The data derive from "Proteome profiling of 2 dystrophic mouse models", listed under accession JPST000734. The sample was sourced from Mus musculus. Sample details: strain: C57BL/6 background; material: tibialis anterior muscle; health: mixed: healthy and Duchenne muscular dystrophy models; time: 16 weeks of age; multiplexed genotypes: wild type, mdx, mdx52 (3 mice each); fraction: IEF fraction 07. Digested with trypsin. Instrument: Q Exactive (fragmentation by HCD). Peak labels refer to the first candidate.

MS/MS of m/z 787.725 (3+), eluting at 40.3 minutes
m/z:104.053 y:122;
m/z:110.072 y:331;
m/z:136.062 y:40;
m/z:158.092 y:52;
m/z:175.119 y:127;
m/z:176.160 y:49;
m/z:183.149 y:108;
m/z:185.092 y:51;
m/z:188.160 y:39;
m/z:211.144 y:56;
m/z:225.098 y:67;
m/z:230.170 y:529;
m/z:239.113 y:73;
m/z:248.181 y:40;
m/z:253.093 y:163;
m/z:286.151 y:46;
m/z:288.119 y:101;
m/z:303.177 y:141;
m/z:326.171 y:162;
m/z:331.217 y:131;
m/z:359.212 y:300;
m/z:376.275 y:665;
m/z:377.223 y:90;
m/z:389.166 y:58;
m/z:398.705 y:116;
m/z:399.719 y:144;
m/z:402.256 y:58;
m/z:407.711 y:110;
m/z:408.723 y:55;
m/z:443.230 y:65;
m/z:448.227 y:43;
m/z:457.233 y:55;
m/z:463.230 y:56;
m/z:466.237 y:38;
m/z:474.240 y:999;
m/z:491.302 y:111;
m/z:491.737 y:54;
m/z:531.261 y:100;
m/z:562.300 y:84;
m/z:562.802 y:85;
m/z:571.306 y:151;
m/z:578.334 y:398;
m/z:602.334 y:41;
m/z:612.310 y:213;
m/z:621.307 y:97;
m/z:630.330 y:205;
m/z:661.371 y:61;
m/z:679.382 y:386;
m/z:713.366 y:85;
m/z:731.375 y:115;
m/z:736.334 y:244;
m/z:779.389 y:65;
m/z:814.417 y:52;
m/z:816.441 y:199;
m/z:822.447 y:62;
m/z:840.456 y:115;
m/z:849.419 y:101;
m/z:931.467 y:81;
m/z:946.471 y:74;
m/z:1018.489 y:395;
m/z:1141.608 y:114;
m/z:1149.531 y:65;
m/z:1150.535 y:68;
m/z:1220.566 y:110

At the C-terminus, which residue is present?
K (lysine).

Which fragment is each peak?
y1 +K(+229.16) at 376.275, y2 +D at 491.302, y3 +S at 578.334, y4 +T at 679.382, y5 +H at 816.441, y5 2+ at 408.723, y6 +D at 931.467, y6 2+ at 466.237, y8 +PL at 1141.608, y8 2+ at 571.306, b1 +(+229.16)-E at 359.212, b2 +N(+0.98) at 474.240, b3 +G at 531.261, b4 +V at 630.330, b5 +T at 731.375, b8 +TAD at 1018.489, b9 +M at 1149.531, b10 +A at 1220.566, y4-H2O at 661.371, y5-H2O 2+ at 399.719, y6-H2O 2+ at 457.233, y8-H2O 2+ at 562.300, b5-H2O at 713.366, b6-H2O at 814.417, a1 at 331.217, a4 at 602.334, int. PL-CO at 183.149, int. PL at 211.144, int. DH-CO at 225.098, int. HT at 239.113, int. DH at 253.093, int. TAD at 288.119, int. PLD at 326.171, int. TTAD at 389.166, int. PLDH at 463.230, imm M at 104.053, imm H at 110.072, cleaved tag at 230.170, y8-H2O 2+ iso1 at 562.802, b9 iso1 at 1150.535

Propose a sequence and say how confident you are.
(+229.16)-EN(+0.98)GVTTADMAPLDHTSDK(+229.16) - confident, 99%

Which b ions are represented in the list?
b1, b2, b3, b4, b5, b8, b9 and b10.